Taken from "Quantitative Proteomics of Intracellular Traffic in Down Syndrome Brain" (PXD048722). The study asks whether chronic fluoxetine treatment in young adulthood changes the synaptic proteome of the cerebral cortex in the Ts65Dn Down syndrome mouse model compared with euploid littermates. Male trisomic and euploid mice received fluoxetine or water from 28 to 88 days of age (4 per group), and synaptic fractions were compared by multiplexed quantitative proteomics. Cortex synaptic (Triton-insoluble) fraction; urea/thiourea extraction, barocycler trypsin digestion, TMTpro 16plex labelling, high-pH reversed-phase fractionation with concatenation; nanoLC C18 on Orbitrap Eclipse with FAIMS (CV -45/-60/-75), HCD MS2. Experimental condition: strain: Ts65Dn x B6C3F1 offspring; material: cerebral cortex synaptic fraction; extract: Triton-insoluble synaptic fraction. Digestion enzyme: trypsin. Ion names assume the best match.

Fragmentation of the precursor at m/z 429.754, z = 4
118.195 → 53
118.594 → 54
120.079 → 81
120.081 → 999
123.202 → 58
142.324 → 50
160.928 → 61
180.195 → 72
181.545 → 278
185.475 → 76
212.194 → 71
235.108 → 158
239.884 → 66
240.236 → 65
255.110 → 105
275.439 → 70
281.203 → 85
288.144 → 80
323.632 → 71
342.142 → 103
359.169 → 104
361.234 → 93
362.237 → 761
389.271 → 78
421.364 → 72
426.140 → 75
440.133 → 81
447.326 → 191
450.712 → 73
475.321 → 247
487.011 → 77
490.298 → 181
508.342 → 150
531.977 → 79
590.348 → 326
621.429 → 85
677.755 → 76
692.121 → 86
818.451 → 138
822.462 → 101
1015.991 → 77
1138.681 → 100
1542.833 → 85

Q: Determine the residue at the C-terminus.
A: The residue is lysine (K).

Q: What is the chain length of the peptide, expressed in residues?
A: 10 residues in total.

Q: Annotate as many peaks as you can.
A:
- 508.342: y2
- 621.429: y3
- 389.271: y4++
- 490.298: y6++
- 362.237: b1
- 475.321: b2
- 590.348: b3
- 447.326: a2
- 235.108: internal FS
- 359.169: internal SDR
- 120.081: F immonium

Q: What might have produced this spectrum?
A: [TMTpro]-GLDFSDRIGK[TMTpro] (0.99)

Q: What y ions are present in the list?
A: y2, y3, y4 and y6.